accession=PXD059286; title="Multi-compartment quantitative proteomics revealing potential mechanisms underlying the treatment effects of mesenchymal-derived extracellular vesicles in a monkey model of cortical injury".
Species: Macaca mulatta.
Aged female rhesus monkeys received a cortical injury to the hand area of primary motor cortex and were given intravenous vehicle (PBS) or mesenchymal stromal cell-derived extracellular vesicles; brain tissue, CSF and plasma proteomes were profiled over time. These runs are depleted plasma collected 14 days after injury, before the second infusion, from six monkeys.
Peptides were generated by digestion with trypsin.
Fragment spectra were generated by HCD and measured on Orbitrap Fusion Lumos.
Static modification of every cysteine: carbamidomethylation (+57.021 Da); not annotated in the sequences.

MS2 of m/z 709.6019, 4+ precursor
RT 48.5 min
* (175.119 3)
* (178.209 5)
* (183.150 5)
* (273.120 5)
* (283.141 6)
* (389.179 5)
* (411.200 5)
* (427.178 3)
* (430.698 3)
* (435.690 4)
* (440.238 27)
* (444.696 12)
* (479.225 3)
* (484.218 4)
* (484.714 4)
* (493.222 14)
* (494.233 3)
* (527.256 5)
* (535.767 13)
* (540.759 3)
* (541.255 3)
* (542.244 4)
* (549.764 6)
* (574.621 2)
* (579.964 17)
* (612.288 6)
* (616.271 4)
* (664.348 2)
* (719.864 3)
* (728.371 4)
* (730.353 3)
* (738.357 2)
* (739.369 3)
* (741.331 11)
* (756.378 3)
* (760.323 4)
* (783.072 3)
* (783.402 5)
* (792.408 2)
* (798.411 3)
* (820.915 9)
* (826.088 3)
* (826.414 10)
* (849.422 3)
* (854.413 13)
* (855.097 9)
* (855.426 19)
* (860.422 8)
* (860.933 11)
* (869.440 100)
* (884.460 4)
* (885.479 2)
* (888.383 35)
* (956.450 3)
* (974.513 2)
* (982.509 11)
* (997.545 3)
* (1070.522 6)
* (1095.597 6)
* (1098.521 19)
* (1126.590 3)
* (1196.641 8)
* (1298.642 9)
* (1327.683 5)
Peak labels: 175.119 y1, 273.120 b3, 283.141 int PGQ, 411.200 int PGQQ, 435.690 b8-H2O²⁺, 440.238 y4, 444.696 b8²⁺, 484.218 b9-H2O²⁺, 484.714 b9-NH3²⁺, 493.222 b9²⁺, 540.759 b10-H2O²⁺, 541.255 b10-NH3²⁺, 542.244 int PGQQM, 549.764 b10²⁺, 579.964 y16³⁺, 612.288 y6, 664.348 y12²⁺, 719.864 y13-NH3²⁺, 728.371 y13²⁺, 741.331 y7, 760.323 b7, 783.072 y21³⁺, 783.402 y14-H2O²⁺, 792.408 y14²⁺, 820.915 y15²⁺, 826.088 y22³⁺, 854.413 y8, 855.097 y23³⁺, 855.426 y23³⁺+i, 860.933 y16-NH3²⁺, 869.440 y16²⁺, 888.383 b8, 974.513 y18²⁺, 982.509 y9, 1070.522 a10, 1095.597 y10, 1098.521 b10, 1196.641 y11, 1327.683 y12
Candidates:
1. SGQSEDRQPLPGQQMTLKIEGDHGAR, 99%
PTMs: none | Chemical formula: C116H191N39O42S | Precursor error: +2.0 ppm | Share of listed intensity explained: 79% | Bonds covered: 19 of 25 | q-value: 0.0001 | Residues the ladder does not order: S1-Q3, D6-R7, G21-D22, H23-A25